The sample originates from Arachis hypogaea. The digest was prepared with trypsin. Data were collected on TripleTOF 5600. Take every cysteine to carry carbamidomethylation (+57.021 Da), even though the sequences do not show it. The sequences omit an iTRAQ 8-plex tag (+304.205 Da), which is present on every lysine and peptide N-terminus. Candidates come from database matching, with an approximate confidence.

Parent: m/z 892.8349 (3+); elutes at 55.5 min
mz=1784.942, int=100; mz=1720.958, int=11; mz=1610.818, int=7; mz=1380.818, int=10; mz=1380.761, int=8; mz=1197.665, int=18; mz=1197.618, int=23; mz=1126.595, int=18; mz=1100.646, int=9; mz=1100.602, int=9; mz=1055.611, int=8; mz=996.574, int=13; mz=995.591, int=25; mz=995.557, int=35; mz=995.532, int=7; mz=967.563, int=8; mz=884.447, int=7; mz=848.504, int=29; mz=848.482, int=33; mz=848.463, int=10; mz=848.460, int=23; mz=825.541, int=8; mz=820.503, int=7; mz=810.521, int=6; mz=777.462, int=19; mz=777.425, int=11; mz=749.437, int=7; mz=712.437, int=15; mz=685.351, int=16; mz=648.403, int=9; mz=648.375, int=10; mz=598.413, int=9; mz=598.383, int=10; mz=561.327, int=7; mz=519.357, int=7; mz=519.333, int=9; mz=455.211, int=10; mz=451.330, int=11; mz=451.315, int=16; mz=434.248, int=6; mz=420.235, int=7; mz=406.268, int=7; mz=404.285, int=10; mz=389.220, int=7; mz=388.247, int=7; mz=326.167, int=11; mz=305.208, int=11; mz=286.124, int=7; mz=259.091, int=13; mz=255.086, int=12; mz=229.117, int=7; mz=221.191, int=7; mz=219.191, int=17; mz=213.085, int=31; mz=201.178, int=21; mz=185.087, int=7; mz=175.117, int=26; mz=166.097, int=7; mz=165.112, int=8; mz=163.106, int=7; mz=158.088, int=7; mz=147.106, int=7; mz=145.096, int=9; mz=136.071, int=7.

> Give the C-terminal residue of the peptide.
The residue is lysine (K).

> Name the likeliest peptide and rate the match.
TLEEAFMAVPDLETLNFK 0.99

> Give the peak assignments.
1197.618 b8, 1126.595 b7, 451.315 y1, 712.437 y3, 777.425 b4, 598.383 y2, 648.375 b3, 848.463 b5, 1380.761 y9, 1055.611 y6, 406.268 b1, 995.532 b6, 749.437 a4

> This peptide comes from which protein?
Heme-binding-like protein (Ahy_A06g028207, A0A445CQI3), residues 91 to 108; number of other genes with the same peptide: 1.